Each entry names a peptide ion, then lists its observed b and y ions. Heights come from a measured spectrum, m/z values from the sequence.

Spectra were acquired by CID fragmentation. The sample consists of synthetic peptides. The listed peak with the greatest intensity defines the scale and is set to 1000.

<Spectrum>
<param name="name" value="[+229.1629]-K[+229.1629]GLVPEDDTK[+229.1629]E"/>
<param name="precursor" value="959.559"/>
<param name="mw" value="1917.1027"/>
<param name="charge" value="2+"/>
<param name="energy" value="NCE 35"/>
<mz_array>1062.515 856.602 606.366 1312.751 721.393 1197.724 757.534 886.032 587.428 1331.689 836.420 1161.584 1082.697 644.450 656.879 505.318 599.366 1274.668 477.331 1413.799</mz_array>
<intensity_array>1000 920 680 620 540 530 500 330 250 250 160 150 130 100 80 70 60 40 20 20</intensity_array>
<annotation>"y7" "b4" "y3" "b8" "y4" "b7" "b3" "b10^2" "b1" "y10" "y5" "y8" "b6" "b2" "b8^2" "y2" "b7^2" "y9" "b5^2" "b9"</annotation>
</Spectrum>

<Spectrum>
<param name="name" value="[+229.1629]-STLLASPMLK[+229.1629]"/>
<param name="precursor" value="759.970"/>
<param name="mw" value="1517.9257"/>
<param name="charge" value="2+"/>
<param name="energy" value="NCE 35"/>
<mz_array>717.453 715.455 644.418 804.485 875.522 802.487 531.334 988.606 376.276 418.250 489.360 1143.665 1202.738 1101.690 601.873 1030.580 317.202 620.400 551.349 402.746</mz_array>
<intensity_array>1000 790 720 720 580 530 490 370 260 210 170 110 110 100 90 90 70 50 20 10</intensity_array>
<annotation>"y4" "b5" "b4" "y5" "y6" "b6" "b3" "y7" "y1" "b2" "y2" "b9" "y9" "y8" "y9^2" "b8" "b1" "y3" "y8^2" "y5^2"</annotation>
</Spectrum>

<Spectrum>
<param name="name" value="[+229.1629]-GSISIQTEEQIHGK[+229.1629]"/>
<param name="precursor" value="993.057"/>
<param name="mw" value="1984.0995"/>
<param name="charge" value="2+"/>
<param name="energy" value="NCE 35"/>
<mz_array>570.356 815.482 433.297 1415.758 1302.674 1170.632 1174.615 574.340 1552.817 940.541 1498.806 687.424 916.530 1045.573 376.276 683.440 811.499 1298.690 374.224 487.308 1069.584 1411.774 805.423 1609.838 849.965 1611.890 287.192 649.849 749.907 776.912 1698.922 585.819 806.449 535.296</mz_array>
<intensity_array>1000 620 610 610 580 530 520 500 480 470 430 410 390 370 350 340 290 270 250 230 230 140 110 100 90 50 30 30 30 30 30 20 20 10</intensity_array>
<annotation>"y3" "b6" "y2" "b11" "b10" "y8" "b9" "b4" "b12" "y6" "y11" "b5" "b7" "b8" "y1" "y4" "y5" "y9" "b2" "b3" "y7" "y10" "b13^2" "b13" "y13^2" "y12" "b1" "y9^2" "y11^2" "b12^2" "y13" "y8^2" "y12^2" "y7^2"</annotation>
</Spectrum>

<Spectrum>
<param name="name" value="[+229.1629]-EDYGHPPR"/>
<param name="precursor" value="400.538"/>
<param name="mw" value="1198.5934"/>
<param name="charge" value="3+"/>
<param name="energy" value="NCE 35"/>
<mz_array>369.224 474.240 363.688 694.325 416.195 253.645 175.119 185.116 272.172 637.303 282.156 359.213 831.383 136.589 421.201 506.283 513.248 563.305</mz_array>
<intensity_array>1000 680 590 390 290 140 90 70 50 50 40 40 30 20 20 20 20 10</intensity_array>
<annotation>"y3" "b2" "y6^2" "b4" "b5^2" "y4^2" "y1" "y3^2" "y2" "b3" "y5^2" "b1" "b5" "y2^2" "y7^2" "y4" "b7^2" "y5"</annotation>
</Spectrum>

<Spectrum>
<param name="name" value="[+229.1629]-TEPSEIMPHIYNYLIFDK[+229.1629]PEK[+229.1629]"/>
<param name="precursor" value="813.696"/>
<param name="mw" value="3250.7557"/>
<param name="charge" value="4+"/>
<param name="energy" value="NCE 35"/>
<mz_array>944.535 745.757 480.318 1017.512 1001.077 626.316 1118.133 886.472 773.388 863.003 959.629 667.908 724.450 1147.074 611.366 884.138 602.371 682.858 1069.606 713.407 764.389 902.943 376.276 827.132 460.260 821.411 931.508 1016.027 789.438 1221.724 805.982 537.832 974.522 1074.656 1089.561 1183.653 505.318 557.313 644.345 1251.624 1334.808 575.671 899.157 916.489 1114.565 1364.708</mz_array>
<intensity_array>1000 820 680 680 510 440 430 310 280 270 270 230 230 230 180 180 170 140 140 130 120 100 80 80 70 70 70 70 60 50 40 30 30 30 30 30 20 20 20 20 20 10 10 10 10 10</intensity_array>
<annotation>"y11^2" "y14^3" "y4^2" "b7" "y12^2" "b9^2" "y14^2" "b6" "b5" "y10^2" "y4" "y7^2" "y8^2" "b17^2" "y6^2" "b18^3" "y3" "b10^2" "y13^2" "y13^3" "b11^2" "b13^2" "y1" "y16^3" "b2" "b12^2" "y19^3" "b15^2" "y15^3" "y6" "y9^2" "y5^2" "y20^3" "y5" "b16^2" "y15^2" "y2" "b3" "b4" "b9" "y7" "y10^3" "y18^3" "b19^3" "b8" "b10"</annotation>
</Spectrum>

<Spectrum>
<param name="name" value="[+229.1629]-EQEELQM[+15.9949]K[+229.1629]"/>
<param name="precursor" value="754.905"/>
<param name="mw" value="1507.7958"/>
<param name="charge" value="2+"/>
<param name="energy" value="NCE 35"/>
<mz_array>745.357 986.499 616.314 858.441 359.213 376.276 893.496 1150.598 651.370 523.311 1133.535 487.271 764.454 1022.539 575.802 447.252</mz_array>
<intensity_array>1000 562 556 472 371 337 292 270 264 242 225 214 208 135 17 11</intensity_array>
<annotation>"b4" "b6" "b3" "b5" "b1" "y1" "y5" "y7" "y3" "y2" "b7" "b2" "y4" "y6" "y7^2" "y5^2"</annotation>
</Spectrum>

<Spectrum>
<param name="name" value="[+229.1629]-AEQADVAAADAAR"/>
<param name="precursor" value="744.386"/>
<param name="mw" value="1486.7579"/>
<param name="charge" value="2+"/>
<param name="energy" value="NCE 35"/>
<mz_array>1171.579 317.193 629.346 558.308 430.250 914.478 843.441 645.331 1058.522 859.427 1187.565 301.207 574.294 930.464 985.515 1056.552 1313.653 1242.616 529.765 432.220 503.257 594.286 465.736 372.704 246.156</mz_array>
<intensity_array>1000 982 631 562 544 491 474 333 333 246 246 228 228 228 175 175 158 140 123 105 105 88 53 35 18</intensity_array>
<annotation>"b10" "y3" "b4" "b3" "b2" "b7" "b6" "y7" "y11" "y9" "y12" "b1" "y6" "y10" "b8" "b9" "b12" "b11" "y11^2" "y4" "y5" "y12^2" "y10^2" "y8^2" "y2"</annotation>
</Spectrum>

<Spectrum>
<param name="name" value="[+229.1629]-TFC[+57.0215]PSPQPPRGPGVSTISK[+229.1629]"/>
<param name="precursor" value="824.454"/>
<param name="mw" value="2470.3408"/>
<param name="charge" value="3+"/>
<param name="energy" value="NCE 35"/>
<mz_array>917.523 1071.072 712.925 997.538 1047.513 638.317 1048.543 1074.636 699.364 764.472 478.286 463.308 804.911 331.218 1017.614 376.276 868.996 948.485 576.392 727.874 677.440 1005.027 1424.842 615.872 919.455 664.398 735.370 776.401 897.962 920.561 776.954 825.480 854.446 863.540 1144.566 537.821 1649.954</mz_array>
<intensity_array>1000 489 446 446 370 293 250 196 174 152 141 130 130 98 98 87 87 87 65 65 54 54 54 43 43 33 33 33 33 33 22 22 22 22 22 11 11</intensity_array>
<annotation>"y16^2" "y18^2" "y12^2" "y17^2" "b7" "b3" "b18^2" "y9" "b10^2" "y5" "b2" "y2" "b13^2" "b1" "y8" "y1" "y15^2" "b16^2" "y3" "b11^2" "y4" "b17^2" "y12" "y10^2" "b6" "y11^2" "b4" "b12^2" "b15^2" "y7" "y13^2" "y14^2" "b14^2" "y6" "b8" "y9^2" "y14"</annotation>
</Spectrum>

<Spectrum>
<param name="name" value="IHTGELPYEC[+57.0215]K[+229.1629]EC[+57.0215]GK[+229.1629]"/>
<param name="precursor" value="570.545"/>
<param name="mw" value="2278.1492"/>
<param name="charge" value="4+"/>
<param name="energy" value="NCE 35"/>
<mz_array>543.611 620.333 616.294 433.297 684.854 520.756 651.346 593.328 540.318 779.400 519.936 722.370 456.905 600.771 538.262 843.922 374.703 413.891 562.950 766.386 581.305 911.462 376.276 456.235 635.301 677.009 814.912 361.689 297.168 409.219 748.399 1040.505 511.260 326.177 352.198 360.548 251.150 643.327 871.455</mz_array>
<intensity_array>1000 850 790 720 630 600 580 440 430 340 310 310 290 240 220 220 200 200 200 200 160 150 140 130 130 120 100 90 80 70 70 50 40 30 30 30 20 20 20</intensity_array>
<annotation>"y9^3" "y6^2" "b13^3" "y2" "y7^2" "b9^2" "b6" "y3" "y5^2" "b11^2" "b11^3" "y4" "y7^3" "b10^2" "b5" "b12^2" "b7^2" "y6^3" "b12^3" "y8^2" "y10^3" "b8" "y1" "b8^2" "b14^3" "y13^3" "y9^2" "y4^2" "y3^2" "b4" "b7" "b9" "y8^3" "b6^2" "b3" "y5^3" "b2" "y12^3" "y10^2"</annotation>
</Spectrum>

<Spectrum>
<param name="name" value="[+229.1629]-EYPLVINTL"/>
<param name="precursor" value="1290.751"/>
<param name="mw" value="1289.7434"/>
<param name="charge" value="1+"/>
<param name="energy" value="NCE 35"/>
<mz_array>831.481 944.565 732.413 1058.608 1159.656 522.276 932.545 769.482 619.329 359.213</mz_array>
<intensity_array>1000 820 410 410 390 230 140 120 80 10</intensity_array>
<annotation>"b5" "b6" "b4" "b7" "b8" "b2" "y8" "y7" "b3" "b1"</annotation>
</Spectrum>

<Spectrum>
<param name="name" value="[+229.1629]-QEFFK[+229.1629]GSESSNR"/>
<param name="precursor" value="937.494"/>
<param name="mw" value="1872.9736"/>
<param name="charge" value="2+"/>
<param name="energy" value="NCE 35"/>
<mz_array>1411.762 694.362 463.226 850.438 736.322 1699.869 1387.717 487.271 1138.666 1516.759 758.883 358.229 1240.648 781.408 634.340 1093.580 679.301 1498.794 1195.688 376.194 706.385 749.901 793.417 592.269 1282.720 547.294 1585.826 641.863 289.162 368.665 620.828</mz_array>
<intensity_array>1000 800 770 760 620 620 560 490 490 430 370 360 340 320 270 270 200 160 140 130 120 120 120 110 110 70 60 40 20 20 20</intensity_array>
<annotation>"b8" "y10^2" "y4" "b11^2" "y7" "b11" "y10" "b2" "b5" "y11" "y11^2" "b1" "y9" "b4" "b3" "y8" "y6" "b9" "b6" "y3" "b8^2" "b9^2" "b10^2" "y5" "b7" "y8^2" "b10" "b7^2" "y2" "y7^2" "y9^2"</annotation>
</Spectrum>

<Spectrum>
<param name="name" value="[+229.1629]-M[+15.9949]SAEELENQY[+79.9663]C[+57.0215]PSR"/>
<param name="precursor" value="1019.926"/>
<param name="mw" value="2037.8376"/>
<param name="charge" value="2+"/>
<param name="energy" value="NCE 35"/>
<mz_array>1004.366 1246.492 1035.487 793.360 1662.646 906.444 762.264 519.234 664.317 1133.408 1277.588 359.204 535.275 377.206 890.323 1375.535 1680.648 1575.615 1149.530 1520.618 464.238 1504.577 1777.701 1864.733 831.827 788.311 502.686 688.271</mz_array>
<intensity_array>1000 750 640 600 540 530 500 380 360 320 300 260 240 230 230 230 230 210 190 140 80 60 60 60 40 30 20 20</intensity_array>
<annotation>"y7" "y9" "b7" "b5" "y13" "b6" "y5" "y4" "b4" "y8" "b9" "y3" "b3" "b1" "y6" "y10" "b11" "y12" "b8" "b10" "b2" "y11" "b12" "b13" "y13^2" "y12^2" "y7^2" "y10^2"</annotation>
</Spectrum>

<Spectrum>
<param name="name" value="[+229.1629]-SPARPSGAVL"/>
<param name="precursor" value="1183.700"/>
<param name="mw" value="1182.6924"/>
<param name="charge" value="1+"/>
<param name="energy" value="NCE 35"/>
<mz_array>1052.605 641.393 867.505 953.537 485.292 825.478 882.500 543.314 699.415 770.452 738.446</mz_array>
<intensity_array>1000 830 690 290 150 150 150 140 130 80 20</intensity_array>
<annotation>"b9" "b4" "y9" "b8" "b3" "b6" "b7" "y6" "y7" "y8" "b5"</annotation>
</Spectrum>